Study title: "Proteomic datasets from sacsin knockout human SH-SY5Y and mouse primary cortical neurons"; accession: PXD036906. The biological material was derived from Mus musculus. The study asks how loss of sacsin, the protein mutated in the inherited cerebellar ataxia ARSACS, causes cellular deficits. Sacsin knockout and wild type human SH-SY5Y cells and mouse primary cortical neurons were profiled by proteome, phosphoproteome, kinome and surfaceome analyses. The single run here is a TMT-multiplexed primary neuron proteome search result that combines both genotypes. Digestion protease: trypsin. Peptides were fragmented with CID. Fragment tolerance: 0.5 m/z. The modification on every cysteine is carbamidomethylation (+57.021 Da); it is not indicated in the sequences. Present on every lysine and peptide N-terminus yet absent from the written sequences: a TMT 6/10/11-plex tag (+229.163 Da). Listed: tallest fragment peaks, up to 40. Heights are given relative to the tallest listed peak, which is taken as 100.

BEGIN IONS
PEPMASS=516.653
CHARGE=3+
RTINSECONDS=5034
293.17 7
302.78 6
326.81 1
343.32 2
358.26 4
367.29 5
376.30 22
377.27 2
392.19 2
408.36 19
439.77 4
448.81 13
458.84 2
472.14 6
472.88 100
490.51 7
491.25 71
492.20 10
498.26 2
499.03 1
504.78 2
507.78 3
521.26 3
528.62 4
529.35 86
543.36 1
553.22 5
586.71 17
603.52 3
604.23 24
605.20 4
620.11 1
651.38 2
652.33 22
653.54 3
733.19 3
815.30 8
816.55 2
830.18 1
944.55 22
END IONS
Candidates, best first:
1) IPIVYELDK | very strong, 99%
Modifications: only the fixed ones; Explained intensity: 90%; Bond coverage: 7 of 8; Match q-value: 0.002; Protein: Phosphoglycerate mutase 1 (Pgam1, Q9DBJ1); Residues: 214-222; Organism: Mus musculus; Cleavage: one end was not made by the enzyme; Order not fixed by the main ion series: P2-I3
Labelled peaks: 376.30 y(1) +K, 491.25 y(2) +D, 604.23 y(3) +L, 302.78 y(3)^2, 733.19 y(4) +E, 367.29 y(4)^2, 448.81 y(5)^2 +Y, 603.52 y(8)^2 +PIV, 343.32 b(1) +I, 553.22 b(3) +PI, 652.33 b(4) +V, 815.30 b(5) +Y, 408.36 b(5)^2, 944.55 b(6) +E, 472.88 b(6)^2, 529.35 b(7)^2 +L, 586.71 b(8)^2 +D, 439.77 y(5)-H2O^2, 377.27 y(1)+i, 492.20 y(2)+i, 605.20 y(3)+i